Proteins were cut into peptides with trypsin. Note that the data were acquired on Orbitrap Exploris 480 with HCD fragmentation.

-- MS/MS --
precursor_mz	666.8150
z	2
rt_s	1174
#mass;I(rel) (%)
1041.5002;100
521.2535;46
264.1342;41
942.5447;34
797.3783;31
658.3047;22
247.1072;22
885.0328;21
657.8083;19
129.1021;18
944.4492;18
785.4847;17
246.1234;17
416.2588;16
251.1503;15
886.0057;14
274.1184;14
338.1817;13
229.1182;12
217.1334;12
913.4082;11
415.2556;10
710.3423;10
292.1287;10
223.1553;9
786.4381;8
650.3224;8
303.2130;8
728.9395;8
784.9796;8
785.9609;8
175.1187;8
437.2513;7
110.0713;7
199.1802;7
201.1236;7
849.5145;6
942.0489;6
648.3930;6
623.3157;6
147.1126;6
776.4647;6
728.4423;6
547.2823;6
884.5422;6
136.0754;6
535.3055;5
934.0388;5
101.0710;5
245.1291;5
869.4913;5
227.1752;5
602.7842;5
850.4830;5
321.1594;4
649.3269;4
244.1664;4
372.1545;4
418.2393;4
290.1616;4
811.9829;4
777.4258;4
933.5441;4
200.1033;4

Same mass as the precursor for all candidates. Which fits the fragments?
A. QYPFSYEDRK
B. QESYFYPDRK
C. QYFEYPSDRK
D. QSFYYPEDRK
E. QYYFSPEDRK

A fits best.

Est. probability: 0.99
Peak identities: 101.07 -> a1; 129.10 -> y1-H2O; 136.08 -> Y immonium; 147.11 -> y1; 217.13 -> int PF-CO; 245.13 -> int PF; 264.13 -> a2; 274.12 -> b2-H2O; 292.13 -> b2; 303.21 -> y2; 372.15 -> b3-NH3; 418.24 -> y3; 521.25 -> y8++; 547.28 -> y4; 602.78 -> y9++; 657.81 -> precursor-H2O++; 658.30 -> precursor-NH3++; 710.34 -> y5; 797.38 -> y6; 944.45 -> y7; 1041.50 -> y8